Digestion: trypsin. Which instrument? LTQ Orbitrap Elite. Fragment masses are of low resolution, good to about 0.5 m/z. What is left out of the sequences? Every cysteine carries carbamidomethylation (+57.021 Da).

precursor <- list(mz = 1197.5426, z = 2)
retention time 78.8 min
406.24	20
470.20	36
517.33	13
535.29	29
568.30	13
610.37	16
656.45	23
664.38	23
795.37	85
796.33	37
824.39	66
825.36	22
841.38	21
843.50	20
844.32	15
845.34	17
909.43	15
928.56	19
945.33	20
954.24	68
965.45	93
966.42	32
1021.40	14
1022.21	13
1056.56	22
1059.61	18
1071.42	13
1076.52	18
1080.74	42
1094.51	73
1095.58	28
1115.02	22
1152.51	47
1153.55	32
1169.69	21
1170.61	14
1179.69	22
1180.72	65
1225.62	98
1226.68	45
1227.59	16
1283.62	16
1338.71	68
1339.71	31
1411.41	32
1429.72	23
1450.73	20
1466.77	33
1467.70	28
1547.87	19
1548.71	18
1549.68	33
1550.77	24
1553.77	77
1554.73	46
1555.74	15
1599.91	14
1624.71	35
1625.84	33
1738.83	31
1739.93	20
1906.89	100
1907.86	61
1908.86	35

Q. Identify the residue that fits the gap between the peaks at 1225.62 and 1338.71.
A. The observed gap, 113.09, agrees with the residue mass of leucine or isoleucine (L/I), 113.08.

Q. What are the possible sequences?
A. QMIDPANASQIMEGIMEECVK
How sure: 99%

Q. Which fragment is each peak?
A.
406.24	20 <y3>
470.20	36 <b4-H2O>
517.33	13 <y4-H2O>
535.29	29 <y4>
568.30	13 <b5-NH3>
610.37	16 <?>
656.45	23 <b6>
664.38	23 <y5>
795.37	85 <y6>
796.33	37 <y6 isotope>
824.39	66 <b8-NH3>
825.36	22 <b8-NH3 isotope>
841.38	21 <b8>
843.50	20 <?>
844.32	15 <?>
845.34	17 <?>
909.43	15 <?>
928.56	19 <b9>
945.33	20 <?>
954.24	68 <y17++>
965.45	93 <y8>
966.42	32 <y8 isotope>
1021.40	14 <?>
1022.21	13 <?>
1056.56	22 <b10>
1059.61	18 <?>
1071.42	13 <?>
1076.52	18 <y9-H2O>
1080.74	42 <?>
1094.51	73 <y9>
1095.58	28 <y9 isotope>
1115.02	22 <?>
1152.51	47 <?>
1153.55	32 <?>
1169.69	21 <b11>
1170.61	14 <b11 isotope>
1179.69	22 <?>
1180.72	65 <?>
1225.62	98 <y10>
1226.68	45 <y10 isotope>
1227.59	16 <?>
1283.62	16 <b12-NH3>
1338.71	68 <y11>
1339.71	31 <y11 isotope>
1411.41	32 <?>
1429.72	23 <b13>
1450.73	20 <?>
1466.77	33 <y12>
1467.70	28 <y12 isotope>
1547.87	19 <?>
1548.71	18 <?>
1549.68	33 <?>
1550.77	24 <?>
1553.77	77 <y13>
1554.73	46 <y13 isotope>
1555.74	15 <?>
1599.91	14 <b15>
1624.71	35 <y14>
1625.84	33 <y14 isotope>
1738.83	31 <y15>
1739.93	20 <y15 isotope>
1906.89	100 <y17>
1907.86	61 <y17 isotope>
1908.86	35 <?>